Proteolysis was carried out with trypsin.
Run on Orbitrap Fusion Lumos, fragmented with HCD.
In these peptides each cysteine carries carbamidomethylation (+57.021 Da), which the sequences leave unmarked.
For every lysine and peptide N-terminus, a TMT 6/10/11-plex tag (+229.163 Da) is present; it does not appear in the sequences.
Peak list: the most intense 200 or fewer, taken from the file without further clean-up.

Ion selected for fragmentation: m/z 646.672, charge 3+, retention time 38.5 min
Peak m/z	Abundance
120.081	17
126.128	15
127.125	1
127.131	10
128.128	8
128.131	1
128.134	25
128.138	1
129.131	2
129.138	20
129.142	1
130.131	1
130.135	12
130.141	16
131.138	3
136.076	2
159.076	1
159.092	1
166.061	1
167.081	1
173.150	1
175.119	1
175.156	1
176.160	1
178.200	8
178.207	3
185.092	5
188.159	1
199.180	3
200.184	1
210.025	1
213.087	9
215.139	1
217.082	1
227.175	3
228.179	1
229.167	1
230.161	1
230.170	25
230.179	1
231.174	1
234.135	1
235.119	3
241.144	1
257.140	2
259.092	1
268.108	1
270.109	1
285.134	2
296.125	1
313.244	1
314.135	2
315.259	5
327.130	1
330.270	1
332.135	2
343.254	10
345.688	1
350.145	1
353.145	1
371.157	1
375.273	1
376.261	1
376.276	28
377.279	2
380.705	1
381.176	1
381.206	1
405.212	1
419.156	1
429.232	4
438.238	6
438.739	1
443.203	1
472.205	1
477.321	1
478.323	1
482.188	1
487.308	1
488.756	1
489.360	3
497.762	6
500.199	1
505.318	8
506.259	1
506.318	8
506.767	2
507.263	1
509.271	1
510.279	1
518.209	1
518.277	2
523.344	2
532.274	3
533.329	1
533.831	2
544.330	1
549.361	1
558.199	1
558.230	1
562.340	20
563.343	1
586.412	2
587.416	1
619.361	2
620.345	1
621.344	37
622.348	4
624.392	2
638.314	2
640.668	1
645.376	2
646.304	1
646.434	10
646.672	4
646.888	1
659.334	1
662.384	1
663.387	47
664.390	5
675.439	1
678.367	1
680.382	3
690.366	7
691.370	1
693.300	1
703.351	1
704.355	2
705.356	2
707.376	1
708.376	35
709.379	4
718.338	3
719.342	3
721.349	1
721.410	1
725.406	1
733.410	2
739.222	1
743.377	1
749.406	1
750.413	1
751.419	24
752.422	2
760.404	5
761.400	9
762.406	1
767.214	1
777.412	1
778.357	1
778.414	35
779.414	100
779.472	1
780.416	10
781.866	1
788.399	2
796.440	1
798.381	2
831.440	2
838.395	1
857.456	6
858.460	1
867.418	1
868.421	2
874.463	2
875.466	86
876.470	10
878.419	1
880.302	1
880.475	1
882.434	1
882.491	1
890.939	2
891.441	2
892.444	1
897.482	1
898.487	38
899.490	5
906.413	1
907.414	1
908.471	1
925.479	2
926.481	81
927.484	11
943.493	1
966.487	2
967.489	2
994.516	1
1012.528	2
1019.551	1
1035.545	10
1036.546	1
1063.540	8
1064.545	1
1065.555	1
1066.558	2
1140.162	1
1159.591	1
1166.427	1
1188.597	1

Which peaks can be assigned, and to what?
376.276 (y1), 505.318 (y2), 562.340 (y3), 663.387 (y4), 778.414 (y5), 875.466 (y6), 438.238 (y6++), 1012.528 (y7), 506.767 (y7++), 1159.591 (y8), 659.334 (y10++), 798.381 (y12++), 343.254 (b1), 506.318 (b2), 621.344 (b3), 708.376 (b4), 779.414 (b5), 926.481 (b6), 1063.540 (b7), 532.274 (b7++), 638.314 (b9++), 781.866 (b12++), 487.308 (y2-H2O), 544.330 (y3-H2O), 645.376 (y4-H2O), 760.404 (y5-H2O), 380.705 (y5-H2O++), 857.456 (y6-H2O), 429.232 (y6-H2O++), 994.516 (y7-H2O), 497.762 (y7-H2O++), 690.366 (b4-H2O), 761.400 (b5-H2O), 908.471 (b6-H2O), 315.259 (a1), 478.323 (a2), 680.382 (a4), 751.419 (a5), 898.487 (a6), 1035.545 (a7), 640.668 (prec-H2O+++), 646.672 (prec+++), 159.076 (internal SA), 185.092 (internal PD-CO), 213.087 (internal PD), 217.082 (internal DT), 235.119 (internal HP), 257.140 (internal FH-CO), 285.134 (internal FH), 296.125 (internal PDT-H2O), 314.135 (internal PDT), 350.145 (internal HPD), 371.157 (internal PDTG), 443.203 (internal SAFH), 500.199 (internal PDTGE), 120.081 (imm(F)), 136.076 (imm(Y)), 230.170 (tag ion), 126.128 (reporter), 127.125 (reporter), 127.131 (reporter), 128.128 (reporter), 128.131 (reporter), 128.134 (reporter), 128.138 (reporter), 129.131 (reporter), 129.138 (reporter), 129.142 (reporter), 130.131 (reporter), 130.135 (reporter), 130.141 (reporter), 131.138 (reporter), 231.174 (tag ion isotope), 377.279 (y1 isotope), 381.206 (y5-H2O++ isotope), 438.739 (y6++ isotope), 563.343 (y3 isotope), 622.348 (b3 isotope), 664.390 (y4 isotope), 691.370 (b4-H2O isotope), 709.379 (b4 isotope), 752.422 (a5 isotope), 762.406 (b5-H2O isotope), 780.416 (b5 isotope), 858.460 (y6-H2O isotope), 876.470 (y6 isotope), 899.490 (a6 isotope), 927.484 (b6 isotope), 1036.546 (a7 isotope), 1064.545 (b7 isotope), 1065.555 (b7 2nd isotope)

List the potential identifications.
LYDSAFHPDTGEK
Match probability: 0.99
Lower-ranked matches: none found

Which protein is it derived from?
Sideroflexin-2 (Sfxn2, Q925N2), residues 73 to 85.

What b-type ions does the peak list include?
b1, b2, b3, b4, b5, b6, b7, b9 and b12.